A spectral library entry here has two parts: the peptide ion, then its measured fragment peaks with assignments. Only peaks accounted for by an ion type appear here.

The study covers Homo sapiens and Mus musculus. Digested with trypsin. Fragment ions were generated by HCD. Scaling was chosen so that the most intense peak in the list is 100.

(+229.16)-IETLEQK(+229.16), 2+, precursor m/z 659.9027
(230.169,100) cleaved tag
(315.259,22) a1
(343.254,31) b1
(376.275,31) y1
(444.300,5) a2
(472.296,21) b2
(487.308,4) y2-NH3
(504.333,20) y2
(545.345,4) a3
(573.343,16) b3
(615.364,2) y3-H2O
(633.375,12) y3
(650.895,8) precursor-H2O++
(651.389,7) precursor-NH3++
(668.415,2) b4-H2O
(686.427,12) b4
(746.458,7) y4
(787.472,4) a5
(815.470,18) b5
(847.506,13) y5
(943.525,8) b6
(958.534,3) y6-H2O
(976.547,18) y6
Estimated probability: 0.99

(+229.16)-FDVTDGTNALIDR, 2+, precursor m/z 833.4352
(120.081,5) Imm-F
(158.092,7) y1-NH3
(175.118,80) y1
(230.170,100) cleaved tag
(273.118,10) y2-NH3
(290.146,6) y2
(349.243,12) a1
(377.239,14) b1
(492.265,48) b2
(591.332,11) b3
(692.382,12) b4
(807.403,21) b5
(859.458,38) y8
(1174.602,12) y11
(1289.643,6) y12
(1491.757,8) b12
(1492.750,13) b12 13C
Estimated probability: 0.99

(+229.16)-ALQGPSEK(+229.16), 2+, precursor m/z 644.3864
(230.170,100) cleaved tag
(273.212,17) a1
(301.207,30) b1
(376.275,32) y1
(386.296,8) a2
(414.291,25) b2
(505.317,6) y2
(514.351,9) a3
(542.348,18) b3
(592.344,3) y3
(599.369,10) b4
(635.876,6) precursor-NH3++
(689.401,13) y4
(746.423,30) y5
(857.456,7) y6-NH3
(874.485,7) y6
(884.508,4) a7
(912.499,7) b7
(987.565,8) y7
Estimated probability: 0.99

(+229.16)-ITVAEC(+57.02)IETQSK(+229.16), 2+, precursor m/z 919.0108
(133.043,2) Imm-C(cam)
(230.169,100) cleaved tag
(290.079,2) int. EC(+57.02)
(315.259,26) a1
(343.254,37) b1
(361.117,4) int. AEC(+57.02)
(376.275,19) y1
(403.164,3) int. EC(+57.02)I
(416.306,4) a2
(426.290,4) b2-H2O
(444.301,38) b2
(463.306,21) y2
(515.373,7) a3
(525.359,7) b3-H2O
(543.369,24) b3
(574.340,4) y3-NH3
(586.412,2) a4
(591.365,13) y3
(614.406,23) b4
(692.411,21) y4
(715.453,5) a5
(743.448,19) b5
(821.452,16) y5
(875.482,7) a6
(903.477,17) b6
(909.998,6) precursor-H2O++
(934.537,6) y6
(988.562,3) a7
(1016.557,8) b7
(1094.566,14) y7
(1145.602,13) b8
(1205.594,2) y8-H2O
(1223.604,9) y8
(1246.651,3) b9
(1294.645,18) y9
(1356.695,2) b10-H2O
(1374.709,4) b10
(1393.703,6) y10
(1461.753,2) b11
(1494.758,14) y11
Estimated probability: 0.99

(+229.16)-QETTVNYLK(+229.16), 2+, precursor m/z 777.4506
(136.075,5) Imm-Y
(230.170,100) cleaved tag
(330.234,14) a1
(358.229,25) b1
(376.276,38) y1
(459.280,8) a2
(487.273,18) b2
(489.360,14) y2
(588.322,13) b3
(652.422,10) y3
(671.360,5) b4-H2O
(689.368,20) b4
(749.452,3) y4-NH3
(760.447,6) a5
(766.470,20) y4
(768.459,4) precursor-H2O++
(768.940,16) precursor-NH3++
(770.431,4) b5-H2O
(788.442,15) b5
(865.532,5) y5
(902.481,23) b6
(966.588,7) y6
(1037.557,5) a7
(1065.552,14) b7
(1067.638,8) y7
(1178.630,9) b8
(1196.687,9) y8
Estimated probability: 0.99

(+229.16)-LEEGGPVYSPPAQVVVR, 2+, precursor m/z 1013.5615
(136.075,6) Imm-Y
(175.118,21) y1
(230.169,100) cleaved tag
(315.258,23) a1
(343.253,34) b1
(394.209,12) int. PPAQ
(444.301,14) a2
(472.295,33) b2
(573.346,16) a3
(592.345,12) int. PPAQVV
(601.345,26) b3
(658.354,13) b4
(715.383,21) b5
(848.494,15) y8-NH3
(865.520,25) y8
(883.498,15) a7
(911.498,25) b7
(935.534,9) y9-NH3
(952.550,14) y9
(1074.566,17) b8
(1115.611,14) y10
(1161.600,31) b9
(1311.724,14) y12
(1368.741,10) y13
(1425.774,23) y14
(1554.823,13) b13
(1683.857,17) y16
Estimated probability: 0.99